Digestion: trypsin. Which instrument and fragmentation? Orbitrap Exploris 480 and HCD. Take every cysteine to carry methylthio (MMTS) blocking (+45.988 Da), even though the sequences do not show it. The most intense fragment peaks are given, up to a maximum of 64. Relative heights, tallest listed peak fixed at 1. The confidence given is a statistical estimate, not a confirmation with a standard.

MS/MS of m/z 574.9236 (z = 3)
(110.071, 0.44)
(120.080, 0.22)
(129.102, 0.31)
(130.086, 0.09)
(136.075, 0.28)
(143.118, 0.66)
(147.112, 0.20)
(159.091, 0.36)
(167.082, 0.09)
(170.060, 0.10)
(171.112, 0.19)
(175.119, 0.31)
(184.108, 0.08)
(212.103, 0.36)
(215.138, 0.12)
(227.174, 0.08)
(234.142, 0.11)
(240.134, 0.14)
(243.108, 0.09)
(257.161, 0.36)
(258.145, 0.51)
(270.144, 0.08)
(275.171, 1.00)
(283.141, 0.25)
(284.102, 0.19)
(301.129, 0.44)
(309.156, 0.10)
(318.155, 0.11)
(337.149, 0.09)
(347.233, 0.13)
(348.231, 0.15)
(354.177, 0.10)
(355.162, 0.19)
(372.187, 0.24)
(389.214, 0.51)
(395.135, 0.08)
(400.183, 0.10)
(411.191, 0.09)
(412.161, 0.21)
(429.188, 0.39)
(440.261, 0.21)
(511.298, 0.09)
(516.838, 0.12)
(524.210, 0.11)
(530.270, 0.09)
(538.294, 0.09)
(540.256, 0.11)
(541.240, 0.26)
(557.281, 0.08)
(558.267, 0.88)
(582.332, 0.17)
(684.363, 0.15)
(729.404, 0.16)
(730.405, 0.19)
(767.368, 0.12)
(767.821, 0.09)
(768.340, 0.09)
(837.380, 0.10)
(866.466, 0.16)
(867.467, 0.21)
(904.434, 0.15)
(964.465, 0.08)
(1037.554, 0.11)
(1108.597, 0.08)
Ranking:
1) GIELCEQHNDYVTR, probability 90%
Modified residues: only the fixed ones
Theoretical neutral mass: 1721.7501 Da
Explained intensity: 17%
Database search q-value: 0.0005
Order taken from the database: G1-I2, E3-Q7, N9-D10, Y11-T13
Ion assignments:
(110.071, 0.44) <H immonium>
(120.080, 0.22) <?>
(129.102, 0.31) <?>
(130.086, 0.09) <?>
(136.075, 0.28) <Y immonium>
(143.118, 0.66) <a2+>
(147.112, 0.20) <?>
(159.091, 0.36) <?>
(167.082, 0.09) <?>
(170.060, 0.10) <?>
(171.112, 0.19) <b2+>
(175.119, 0.31) <y1+>
(184.108, 0.08) <?>
(212.103, 0.36) <?>
(215.138, 0.12) <?>
(227.174, 0.08) <?>
(234.142, 0.11) <?>
(240.134, 0.14) <?>
(243.108, 0.09) <?>
(257.161, 0.36) <?>
(258.145, 0.51) <?>
(270.144, 0.08) <?>
(275.171, 1.00) <?>
(283.141, 0.25) <?>
(284.102, 0.19) <?>
(301.129, 0.44) <?>
(309.156, 0.10) <?>
(318.155, 0.11) <?>
(337.149, 0.09) <?>
(347.233, 0.13) <?>
(348.231, 0.15) <?>
(354.177, 0.10) <?>
(355.162, 0.19) <?>
(372.187, 0.24) <?>
(389.214, 0.51) <?>
(395.135, 0.08) <?>
(400.183, 0.10) <?>
(411.191, 0.09) <?>
(412.161, 0.21) <?>
(429.188, 0.39) <?>
(440.261, 0.21) <?>
(511.298, 0.09) <?>
(516.838, 0.12) <?>
(524.210, 0.11) <?>
(530.270, 0.09) <?>
(538.294, 0.09) <y4+>
(540.256, 0.11) <?>
(541.240, 0.26) <?>
(557.281, 0.08) <?>
(558.267, 0.88) <?>
(582.332, 0.17) <?>
(684.363, 0.15) <?>
(729.404, 0.16) <?>
(730.405, 0.19) <?>
(767.368, 0.12) <y6+>
(767.821, 0.09) <y12-H2O++>
(768.340, 0.09) <?>
(837.380, 0.10) <?>
(866.466, 0.16) <?>
(867.467, 0.21) <?>
(904.434, 0.15) <y7+>
(964.465, 0.08) <?>
(1037.554, 0.11) <?>
(1108.597, 0.08) <?>